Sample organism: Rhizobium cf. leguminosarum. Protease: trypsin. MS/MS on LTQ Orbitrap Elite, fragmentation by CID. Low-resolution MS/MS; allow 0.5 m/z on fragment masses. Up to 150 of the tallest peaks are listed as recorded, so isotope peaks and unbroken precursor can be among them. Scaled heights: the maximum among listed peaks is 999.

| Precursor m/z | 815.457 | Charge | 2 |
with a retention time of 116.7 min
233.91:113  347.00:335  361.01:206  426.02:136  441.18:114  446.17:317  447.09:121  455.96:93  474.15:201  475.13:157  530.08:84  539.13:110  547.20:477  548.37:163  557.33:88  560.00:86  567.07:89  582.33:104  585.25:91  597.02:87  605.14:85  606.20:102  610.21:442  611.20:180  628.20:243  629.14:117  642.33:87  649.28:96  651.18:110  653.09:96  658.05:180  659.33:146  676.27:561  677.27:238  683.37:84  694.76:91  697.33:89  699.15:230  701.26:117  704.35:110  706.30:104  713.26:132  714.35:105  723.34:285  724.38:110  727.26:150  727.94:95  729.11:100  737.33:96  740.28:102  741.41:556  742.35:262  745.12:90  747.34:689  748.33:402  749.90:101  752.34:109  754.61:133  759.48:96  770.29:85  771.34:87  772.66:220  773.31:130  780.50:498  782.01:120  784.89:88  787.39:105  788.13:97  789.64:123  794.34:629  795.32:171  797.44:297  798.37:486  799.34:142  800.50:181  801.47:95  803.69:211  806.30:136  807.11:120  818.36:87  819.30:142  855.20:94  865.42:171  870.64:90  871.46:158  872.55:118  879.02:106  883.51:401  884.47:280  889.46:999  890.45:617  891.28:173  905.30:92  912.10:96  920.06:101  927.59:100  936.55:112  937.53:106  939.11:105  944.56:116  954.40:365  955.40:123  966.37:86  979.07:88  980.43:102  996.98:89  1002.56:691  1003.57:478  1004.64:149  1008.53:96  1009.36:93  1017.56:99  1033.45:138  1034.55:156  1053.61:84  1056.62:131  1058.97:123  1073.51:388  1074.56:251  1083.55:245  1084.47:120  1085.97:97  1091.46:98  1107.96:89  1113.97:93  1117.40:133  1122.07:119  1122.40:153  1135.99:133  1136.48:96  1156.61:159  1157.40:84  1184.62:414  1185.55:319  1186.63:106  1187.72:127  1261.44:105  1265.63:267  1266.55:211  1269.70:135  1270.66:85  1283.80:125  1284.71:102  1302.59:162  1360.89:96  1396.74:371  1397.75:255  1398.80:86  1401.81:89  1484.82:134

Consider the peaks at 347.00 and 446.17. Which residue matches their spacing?
The interval measures 99.17 and matches valine (V), residue mass 99.07.

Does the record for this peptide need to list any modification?
Modifications to report: none.

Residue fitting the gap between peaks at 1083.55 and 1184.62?
gap=101.07; residue=threonine (T); residue mass=101.05

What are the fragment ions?
233.91 -> y(2), 347.00 -> y(3), 446.17 -> y(4), 547.20 -> y(5), 676.27 -> y(6), 747.34 -> y(7), 818.36 -> y(8), 889.46 -> y(9), 1002.56 -> y(10), 1073.51 -> y(11), 557.33 -> b(6), 628.20 -> b(7), 741.41 -> b(8), 883.51 -> b(10), 954.40 -> b(11), 1083.55 -> b(12), 1184.62 -> b(13), 1396.74 -> b(15), 426.02 -> b(5)-H2O, 539.13 -> b(6)-H2O, 610.21 -> b(7)-H2O, 723.34 -> b(8)-H2O, 794.34 -> b(9)-H2O, 865.42 -> b(10)-H2O, 1265.63 -> b(14)-H2O, 806.30 -> p-H2O++, 447.09 -> y(4) isotope, 548.37 -> y(5) isotope, 611.20 -> b(7)-H2O isotope, 629.14 -> b(7) isotope, 677.27 -> y(6) isotope, 724.38 -> b(8)-H2O isotope, 742.35 -> b(8) isotope, 748.33 -> y(7) isotope, 795.32 -> b(9)-H2O isotope, 884.47 -> b(10) isotope, 890.45 -> y(9) isotope, 955.40 -> b(11) isotope, 1003.57 -> y(10) isotope, 1074.56 -> y(11) isotope, 1084.47 -> b(12) isotope, 1185.55 -> b(13) isotope, 1266.55 -> b(14)-H2O isotope, 1397.75 -> b(15) isotope

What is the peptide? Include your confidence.
1) SAAVDLAIAAAETVLSK: firm

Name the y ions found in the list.
y2, y3, y4, y5, y6, y7, y8, y9, y10 and y11.

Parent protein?
ATP synthase subunit b (atpF, A0A7Y2W9E5, Rhizobium laguerreae), residues 124 to 140.

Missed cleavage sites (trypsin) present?
No.

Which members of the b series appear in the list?
b6, b7, b8, b10, b11, b12, b13 and b15.